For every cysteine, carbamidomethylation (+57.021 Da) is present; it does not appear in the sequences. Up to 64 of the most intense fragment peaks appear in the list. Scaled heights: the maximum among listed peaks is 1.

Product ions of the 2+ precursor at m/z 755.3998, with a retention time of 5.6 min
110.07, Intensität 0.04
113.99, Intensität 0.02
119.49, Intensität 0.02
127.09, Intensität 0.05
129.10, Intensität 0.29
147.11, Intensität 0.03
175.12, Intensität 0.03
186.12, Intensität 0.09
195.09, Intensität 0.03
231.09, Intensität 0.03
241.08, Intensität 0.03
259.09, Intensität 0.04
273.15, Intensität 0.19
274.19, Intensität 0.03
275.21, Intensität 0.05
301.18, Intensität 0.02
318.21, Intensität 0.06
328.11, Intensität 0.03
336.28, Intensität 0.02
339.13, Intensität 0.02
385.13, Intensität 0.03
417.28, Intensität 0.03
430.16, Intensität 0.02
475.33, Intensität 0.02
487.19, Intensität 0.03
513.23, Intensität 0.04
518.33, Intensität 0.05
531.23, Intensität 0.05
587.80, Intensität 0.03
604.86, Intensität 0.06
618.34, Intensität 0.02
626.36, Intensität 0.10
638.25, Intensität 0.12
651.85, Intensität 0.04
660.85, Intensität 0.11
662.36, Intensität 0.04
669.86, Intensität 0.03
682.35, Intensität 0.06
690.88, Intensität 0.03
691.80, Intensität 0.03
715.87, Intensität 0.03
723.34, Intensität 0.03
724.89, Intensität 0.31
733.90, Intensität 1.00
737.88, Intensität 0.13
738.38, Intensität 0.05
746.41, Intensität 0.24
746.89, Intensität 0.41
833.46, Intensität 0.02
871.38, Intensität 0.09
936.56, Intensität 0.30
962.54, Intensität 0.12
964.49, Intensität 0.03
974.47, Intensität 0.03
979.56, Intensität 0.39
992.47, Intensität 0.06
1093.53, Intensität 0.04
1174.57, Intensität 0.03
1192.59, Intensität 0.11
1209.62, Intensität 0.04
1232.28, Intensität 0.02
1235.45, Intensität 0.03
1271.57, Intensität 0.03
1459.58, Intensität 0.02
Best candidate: EESGKPGAHVTVK[Carbamyl]K (prob. 90%)
Elemental formula: C64H108N20O22 | Mass error: -6.4 ppm | Matched intensity: 42% | Protein match: Heterogeneous nuclear ribonucleoproteins A2/B1 (HNRNPA2B1, P22626) | Location: 100-113 | Observed mass: 1508.785 Da | Residues the ladder does not order: S3-K5, P6-V10
Annotated peaks:
* 147.11 = y1
* 318.21 = y2
* 417.28 = y3
* 518.33 = y4
* 979.56 = y9
* 626.36 = y12(2+)
* 690.88 = y13(2+)
* 259.09 = b2
* 531.23 = b5
* 992.47 = b10
* 1093.53 = b11
* 1192.59 = b12
* 682.35 = b13(2+)
* 129.10 = y1-H2O
* 301.18 = y2-NH3
* 962.54 = y9-NH3
* 241.08 = b2-H2O
* 328.11 = b3-H2O
* 385.13 = b4-H2O
* 513.23 = b5-H2O
* 974.47 = b10-H2O
* 1174.57 = b12-H2O
* 231.09 = a2
* 964.49 = a10
* 746.89 = precursor-NH3(2+)
* 273.15 = int SGK
* 110.07 = imm H

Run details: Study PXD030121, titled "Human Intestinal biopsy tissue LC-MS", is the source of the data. This sample is of Homo sapiens origin. The sample: material: colon biopsy tissue; clinical group: severe ulcerative colitis; treatment: none (no infliximab history). Digested with trypsin. Acquisition details: instrument Orbitrap Exploris 480, fragmentation HCD.